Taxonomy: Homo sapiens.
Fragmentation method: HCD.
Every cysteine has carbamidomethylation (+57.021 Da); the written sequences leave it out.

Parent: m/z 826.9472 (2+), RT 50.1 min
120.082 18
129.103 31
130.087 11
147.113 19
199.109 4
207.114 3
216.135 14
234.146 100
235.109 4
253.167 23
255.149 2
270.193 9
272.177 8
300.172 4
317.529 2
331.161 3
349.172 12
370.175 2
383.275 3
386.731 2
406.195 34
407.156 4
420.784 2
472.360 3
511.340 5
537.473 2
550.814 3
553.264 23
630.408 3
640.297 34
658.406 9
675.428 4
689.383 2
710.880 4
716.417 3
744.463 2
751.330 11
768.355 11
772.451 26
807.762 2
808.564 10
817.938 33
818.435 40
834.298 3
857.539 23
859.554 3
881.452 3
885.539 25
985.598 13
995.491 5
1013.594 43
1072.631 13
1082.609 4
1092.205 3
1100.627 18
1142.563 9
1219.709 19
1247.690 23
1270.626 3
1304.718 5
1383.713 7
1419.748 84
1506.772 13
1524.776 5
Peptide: LRIGAFNIQSFGDSK
Match confidence: firm
Chemical formula: C74H117N21O22; Backbone bonds with an ion: 12 of 14; Order not shown by the fragments: L1-R2, G4-A5
Peak assignments:
mz,ion
120.08,F immonium
129.10,y1-H2O
130.09,y1-NH3
147.11,y1
207.11,SF-CO internal
216.14,y2-H2O
234.15,y2
235.11,SF internal
253.17,b2-NH3
270.19,b2
331.16,y3-H2O
349.17,y3
383.28,b3
386.73,b7^2
406.20,y4
407.16,SFGD internal
511.34,b5
550.81,b10^2
553.26,y5
630.41,a6
640.30,y6
658.41,b6
751.33,y7-NH3
768.36,y7
772.45,b7
817.94,precursor-H2O^2
818.44,precursor-NH3^2
857.54,a8
881.45,y8
885.54,b8
985.60,a9
995.49,y9
1013.59,b9
1072.63,a10
1082.61,b10-H2O
1100.63,b10
1142.56,y10
1247.69,b11
1270.63,y12
1304.72,b12
1383.71,y13
1419.75,b13
1506.77,b14